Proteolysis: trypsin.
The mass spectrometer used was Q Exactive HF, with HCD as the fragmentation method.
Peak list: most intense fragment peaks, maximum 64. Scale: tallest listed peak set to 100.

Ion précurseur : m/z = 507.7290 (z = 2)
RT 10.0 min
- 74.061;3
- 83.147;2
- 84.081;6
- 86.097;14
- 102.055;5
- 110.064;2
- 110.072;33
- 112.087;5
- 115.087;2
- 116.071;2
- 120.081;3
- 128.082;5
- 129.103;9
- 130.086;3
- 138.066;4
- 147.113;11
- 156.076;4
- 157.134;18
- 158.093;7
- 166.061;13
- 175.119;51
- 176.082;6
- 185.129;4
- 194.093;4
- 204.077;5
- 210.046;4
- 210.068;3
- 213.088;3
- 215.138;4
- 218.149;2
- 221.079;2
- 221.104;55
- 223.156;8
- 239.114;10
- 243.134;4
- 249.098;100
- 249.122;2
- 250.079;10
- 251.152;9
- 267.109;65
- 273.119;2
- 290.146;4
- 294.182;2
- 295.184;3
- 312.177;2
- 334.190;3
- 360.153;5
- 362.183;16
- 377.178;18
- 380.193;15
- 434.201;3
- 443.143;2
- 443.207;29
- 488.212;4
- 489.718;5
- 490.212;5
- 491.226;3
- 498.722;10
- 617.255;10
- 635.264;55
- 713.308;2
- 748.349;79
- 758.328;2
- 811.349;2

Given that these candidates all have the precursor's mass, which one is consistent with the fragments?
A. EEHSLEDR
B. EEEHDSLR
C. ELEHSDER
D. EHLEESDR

D, sequence EHLEESDR. Looking at matched b and y ions, we get 3 for A, 2 for B, 3 for C and 8 for D.

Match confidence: firm
Marked peaks: 175.119 (y1 +R), 290.146 (y2 +D), 377.178 (y3 +S), 635.264 (y5 +EE), 748.349 (y6 +L), 443.207 (y7++ +H), 267.109 (b2 +EH), 380.193 (b3 +L), 158.093 (y1-NH3), 273.119 (y2-NH3), 360.153 (y3-NH3), 488.212 (y4-H2O), 617.255 (y5-H2O), 434.201 (y7-H2O++), 249.098 (b2-H2O), 362.183 (b3-H2O), 491.226 (b4-H2O), 102.055 (a1), 239.114 (a2), 498.722 (precursor-H2O++), 215.138 (int. LE-CO), 223.156 (int. HL-CO), 243.134 (int. LE), 251.152 (int. HL), 86.097 (imm(L/I)), 110.072 (imm(H)), 112.087 (imm(R-NH3))